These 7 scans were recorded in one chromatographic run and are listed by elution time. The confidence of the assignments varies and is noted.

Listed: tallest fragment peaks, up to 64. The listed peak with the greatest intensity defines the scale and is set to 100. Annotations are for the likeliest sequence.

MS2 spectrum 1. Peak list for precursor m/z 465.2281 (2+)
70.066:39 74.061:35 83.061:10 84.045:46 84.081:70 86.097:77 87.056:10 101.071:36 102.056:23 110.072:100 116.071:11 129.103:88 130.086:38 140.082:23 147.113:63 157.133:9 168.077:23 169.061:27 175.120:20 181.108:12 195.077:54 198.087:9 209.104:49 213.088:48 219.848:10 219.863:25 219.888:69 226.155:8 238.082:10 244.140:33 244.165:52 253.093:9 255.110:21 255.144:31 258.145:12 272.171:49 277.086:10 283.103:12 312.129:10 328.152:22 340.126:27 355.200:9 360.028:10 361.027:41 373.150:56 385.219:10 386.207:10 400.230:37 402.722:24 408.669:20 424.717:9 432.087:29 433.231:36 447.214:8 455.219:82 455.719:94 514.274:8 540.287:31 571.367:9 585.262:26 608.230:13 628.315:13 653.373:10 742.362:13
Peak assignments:
immonium E-H2O: 84.045
immonium K-NH3: 84.081
immonium L/I: 86.097
immonium Q: 101.071
immonium E: 102.056
immonium H: 110.072
y1-H2O: 129.103
y1-NH3: 130.086
y1: 147.113
b2-CH4SO: 213.088
b4-H2O(2+): 255.110
y2-NH3: 258.145
b2: 277.086
y3-H2O: 385.219
y3-NH3: 386.207
p-CH4SO(2+): 433.231
y4: 540.287
y5: 653.373
Assignment: M(ox)ELHQQK (70%) / something unlisted (30%)
Observed mass: 928.442 Da

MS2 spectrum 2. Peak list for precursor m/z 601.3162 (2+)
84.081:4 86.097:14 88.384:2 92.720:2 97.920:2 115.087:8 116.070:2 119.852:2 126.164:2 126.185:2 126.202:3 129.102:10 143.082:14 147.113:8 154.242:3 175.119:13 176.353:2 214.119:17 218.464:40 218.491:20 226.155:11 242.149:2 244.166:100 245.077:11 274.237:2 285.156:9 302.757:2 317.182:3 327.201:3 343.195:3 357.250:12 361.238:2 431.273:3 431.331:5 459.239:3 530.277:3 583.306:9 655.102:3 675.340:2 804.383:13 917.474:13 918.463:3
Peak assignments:
immonium K-NH3: 84.081
immonium L/I: 86.097
a2: 115.087
y1-H2O: 129.102
b2: 143.082
y1: 147.113
b3: 214.119
b4: 285.156
int. AAAL: 327.201
y7(2+): 459.239
y9(2+): 530.277
y5: 675.340
y6: 804.383
y7: 917.474
Assignment: AAAALEENERK (80%) / something unlisted (20%)
Observed mass: 1200.618 Da

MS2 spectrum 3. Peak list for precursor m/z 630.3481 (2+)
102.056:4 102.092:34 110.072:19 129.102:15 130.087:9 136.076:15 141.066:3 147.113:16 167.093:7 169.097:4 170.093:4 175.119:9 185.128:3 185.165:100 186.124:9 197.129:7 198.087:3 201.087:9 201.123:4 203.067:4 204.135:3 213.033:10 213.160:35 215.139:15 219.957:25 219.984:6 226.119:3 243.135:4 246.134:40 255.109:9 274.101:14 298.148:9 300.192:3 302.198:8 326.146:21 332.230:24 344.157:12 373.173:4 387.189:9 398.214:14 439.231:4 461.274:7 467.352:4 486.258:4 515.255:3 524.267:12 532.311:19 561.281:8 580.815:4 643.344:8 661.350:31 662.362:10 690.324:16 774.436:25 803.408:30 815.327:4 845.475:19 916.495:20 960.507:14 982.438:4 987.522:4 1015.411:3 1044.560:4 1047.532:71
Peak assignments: none made
Assignment: unknown
Observed mass: 1258.682 Da

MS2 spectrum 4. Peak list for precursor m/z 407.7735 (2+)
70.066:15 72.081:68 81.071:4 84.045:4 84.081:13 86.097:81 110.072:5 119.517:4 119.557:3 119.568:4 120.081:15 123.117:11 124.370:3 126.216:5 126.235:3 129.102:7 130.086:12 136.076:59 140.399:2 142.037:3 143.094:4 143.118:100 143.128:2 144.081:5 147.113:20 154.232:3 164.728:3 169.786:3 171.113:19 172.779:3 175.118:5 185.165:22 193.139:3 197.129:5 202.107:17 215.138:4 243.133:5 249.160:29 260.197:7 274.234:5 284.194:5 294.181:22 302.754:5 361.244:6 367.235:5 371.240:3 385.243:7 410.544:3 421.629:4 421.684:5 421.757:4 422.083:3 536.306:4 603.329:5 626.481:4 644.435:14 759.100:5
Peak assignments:
immonium V: 72.081
immonium K-NH3: 84.081
immonium L/I: 86.097
y1-H2O: 129.102
y1-NH3: 130.086
a2: 143.118
y1: 147.113
b2: 171.113
int. LT-H2O: 197.129
int. LT: 215.138
y2: 260.197
y3: 361.244
int. GLLT: 385.243
y6: 644.435
Assignment: AVGLLTLK (45%) / something unlisted (55%)
Observed mass: 813.532 Da

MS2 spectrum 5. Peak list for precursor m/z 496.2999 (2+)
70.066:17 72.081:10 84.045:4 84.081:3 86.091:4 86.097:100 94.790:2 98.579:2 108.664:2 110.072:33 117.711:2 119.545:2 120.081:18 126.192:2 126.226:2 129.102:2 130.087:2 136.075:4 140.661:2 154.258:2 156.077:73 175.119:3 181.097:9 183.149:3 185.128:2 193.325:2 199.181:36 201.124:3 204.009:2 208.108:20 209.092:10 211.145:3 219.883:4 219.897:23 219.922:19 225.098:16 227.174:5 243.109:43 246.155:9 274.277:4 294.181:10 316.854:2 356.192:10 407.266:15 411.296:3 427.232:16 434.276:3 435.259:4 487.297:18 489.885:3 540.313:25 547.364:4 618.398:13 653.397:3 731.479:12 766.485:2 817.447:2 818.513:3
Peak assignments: none made
Assignment: no peptide assigned
Observed mass: 990.585 Da

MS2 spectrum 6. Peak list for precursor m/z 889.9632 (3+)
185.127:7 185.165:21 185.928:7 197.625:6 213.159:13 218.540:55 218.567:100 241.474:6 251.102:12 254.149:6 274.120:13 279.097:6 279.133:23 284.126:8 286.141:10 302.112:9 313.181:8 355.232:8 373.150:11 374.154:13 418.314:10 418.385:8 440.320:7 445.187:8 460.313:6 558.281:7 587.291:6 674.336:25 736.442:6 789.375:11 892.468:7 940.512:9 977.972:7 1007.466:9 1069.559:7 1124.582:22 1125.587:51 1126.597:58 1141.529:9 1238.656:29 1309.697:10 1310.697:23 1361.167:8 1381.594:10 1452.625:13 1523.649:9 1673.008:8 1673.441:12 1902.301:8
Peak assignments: none made
Assignment: unidentified
Observed mass: 2666.868 Da

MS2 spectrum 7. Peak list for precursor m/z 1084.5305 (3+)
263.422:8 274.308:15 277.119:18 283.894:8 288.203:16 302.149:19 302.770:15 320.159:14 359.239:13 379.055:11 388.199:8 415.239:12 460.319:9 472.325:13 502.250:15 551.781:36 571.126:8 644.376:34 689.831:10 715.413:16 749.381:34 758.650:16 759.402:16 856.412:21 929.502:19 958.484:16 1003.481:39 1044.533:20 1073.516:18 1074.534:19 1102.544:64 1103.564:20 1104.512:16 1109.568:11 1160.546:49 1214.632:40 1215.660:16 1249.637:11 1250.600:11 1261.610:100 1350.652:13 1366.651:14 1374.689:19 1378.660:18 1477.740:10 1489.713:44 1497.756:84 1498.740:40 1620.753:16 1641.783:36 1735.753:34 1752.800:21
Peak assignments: none made
Assignment: no peptide assigned
Observed mass: 3250.570 Da
Seems to contain ions of: AFTIDMDITSDQDQDAIIR (2+), giving y2 288.203, b3 320.159, y4 472.325, y6 715.413, y9 1073.516, y11 1261.610, y12 1374.689, y13 1489.713, y14 1620.753

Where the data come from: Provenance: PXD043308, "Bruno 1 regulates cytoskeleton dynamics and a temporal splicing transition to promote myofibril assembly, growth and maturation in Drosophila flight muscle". Sample origin: Drosophila melanogaster. Recorded for this sample: material: flight muscle. Proteolysis: trypsin. Fragmentation: HCD; instrument: Q Exactive HF.